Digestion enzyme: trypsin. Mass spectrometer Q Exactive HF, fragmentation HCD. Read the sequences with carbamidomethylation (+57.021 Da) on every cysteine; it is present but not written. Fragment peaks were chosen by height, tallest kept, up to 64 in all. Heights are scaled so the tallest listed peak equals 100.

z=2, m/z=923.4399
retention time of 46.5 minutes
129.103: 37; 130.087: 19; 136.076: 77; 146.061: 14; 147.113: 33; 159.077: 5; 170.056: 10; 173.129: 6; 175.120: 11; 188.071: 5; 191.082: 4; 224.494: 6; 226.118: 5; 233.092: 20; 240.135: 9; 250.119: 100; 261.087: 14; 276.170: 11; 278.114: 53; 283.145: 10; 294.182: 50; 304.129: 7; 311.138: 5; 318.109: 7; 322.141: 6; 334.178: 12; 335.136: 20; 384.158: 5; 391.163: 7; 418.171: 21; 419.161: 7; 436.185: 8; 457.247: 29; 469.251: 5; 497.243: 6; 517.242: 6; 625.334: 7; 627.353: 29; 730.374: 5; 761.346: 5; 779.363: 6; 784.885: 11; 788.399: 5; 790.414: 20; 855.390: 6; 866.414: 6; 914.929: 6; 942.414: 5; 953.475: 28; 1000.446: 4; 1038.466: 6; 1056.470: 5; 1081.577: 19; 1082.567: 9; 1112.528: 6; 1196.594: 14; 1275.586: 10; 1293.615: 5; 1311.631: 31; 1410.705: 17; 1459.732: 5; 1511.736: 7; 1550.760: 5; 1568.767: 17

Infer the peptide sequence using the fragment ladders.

From precursor m/z 923.4399 and charge 2+, the neutral mass comes to 1844.865 Da.

We read the y series from the C-terminus, starting from water plus a proton (19.018):
y1 147.113: +128.095 = K
y2 294.182: +147.069 = F
y3 457.247: +163.065 = Y
y5 627.353: +170.106 = a gap, perhaps A + V, or G + L/I
y6 790.414: +163.061 = Y
y7 953.475: +163.061 = Y
y8 1081.577: +128.102 = K
y9 1196.594: +115.017 = D
y10 1311.631: +115.037 = D
y11 1410.705: +99.074 = V
y12 1511.736: +101.031 = T
y13 1568.767: +57.031 = G
Taking the last y ion from MH+ leaves 277.11 = a gap, perhaps N + Y

The b ions, taken from the N-terminus, build up from a proton (1.007):
b2 278.114: +277.107 = a gap, perhaps N + Y
b3 335.136: +57.022 = G
b4 436.185: +101.049 = T
b 1056.470: +620.285 = a stretch of undetermined residues

Partial sequence: <gap 277.107>GTVDDKYY<gap 170.106>YFK.

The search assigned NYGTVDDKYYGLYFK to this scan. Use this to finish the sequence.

The gap of 277.107 is NY, calculated 277.106.
The gap of 170.106 is GL, calculated 170.106.
Total: 1844.862 Da calculated, 1844.865 Da from the precursor.

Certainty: secure, 99%
Annotated peaks: 250.119 -> a2; 136.076 -> imm Y; 278.114 -> b2; 294.182 -> y2; 129.103 -> y1-H2O; 147.113 -> y1; 1311.631 -> y10; 457.247 -> y3; 627.353 -> y5; 953.475 -> y7; 418.171 -> b4-H2O; 790.414 -> y6; 335.136 -> b3; 1081.577 -> y8; 130.087 -> y1-NH3; 1410.705 -> y11; 1568.767 -> y13; 1196.594 -> y9; 261.087 -> b2-NH3; 334.178 -> internal YGL; 276.170 -> y2-H2O; 784.885 -> y13++; 283.145 -> internal YF-CO; 436.185 -> b4; 419.161 -> b4-NH3; 1511.736 -> y12; 304.129 -> internal YGT-H2O; 318.109 -> b3-NH3; 322.141 -> internal YGT; 1038.466 -> b9-H2O; 866.414 -> y14++; 914.929 -> precursor-NH3++; 517.242 -> b5-H2O; 497.243 -> internal YYGL; 159.077 -> internal GT; 1293.615 -> y10-H2O; 384.158 -> internal YYG; 311.138 -> internal YF; 1056.470 -> b9; 1550.760 -> y13-H2O